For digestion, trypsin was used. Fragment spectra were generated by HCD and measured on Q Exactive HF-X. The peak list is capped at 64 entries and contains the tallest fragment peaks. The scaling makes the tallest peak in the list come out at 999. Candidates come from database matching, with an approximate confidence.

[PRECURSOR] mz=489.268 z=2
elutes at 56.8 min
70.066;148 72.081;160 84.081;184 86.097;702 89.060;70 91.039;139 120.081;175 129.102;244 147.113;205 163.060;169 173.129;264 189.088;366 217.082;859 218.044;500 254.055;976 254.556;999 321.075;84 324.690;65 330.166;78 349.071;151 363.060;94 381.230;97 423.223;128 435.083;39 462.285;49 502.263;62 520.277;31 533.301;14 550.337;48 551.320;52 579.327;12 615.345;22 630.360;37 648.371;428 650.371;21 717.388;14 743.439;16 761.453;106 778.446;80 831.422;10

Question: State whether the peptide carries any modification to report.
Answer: No, none.

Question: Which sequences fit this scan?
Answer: SELPKFEK (confidence 99%)

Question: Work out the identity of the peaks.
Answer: imm P at 70.066, imm K-NH3 at 84.081, imm L/I at 86.097, imm F at 120.081, y1-H2O at 129.102, y1 at 147.113, a2 at 189.088, b2 at 217.082, y5++ at 324.690, b3 at 330.166, y6++ at 381.230, y3 at 423.223, internal PKFE at 502.263, y4 at 551.320, y5-H2O at 630.360, y5 at 648.371, y6-H2O at 743.439, y6 at 761.453, b7 at 831.422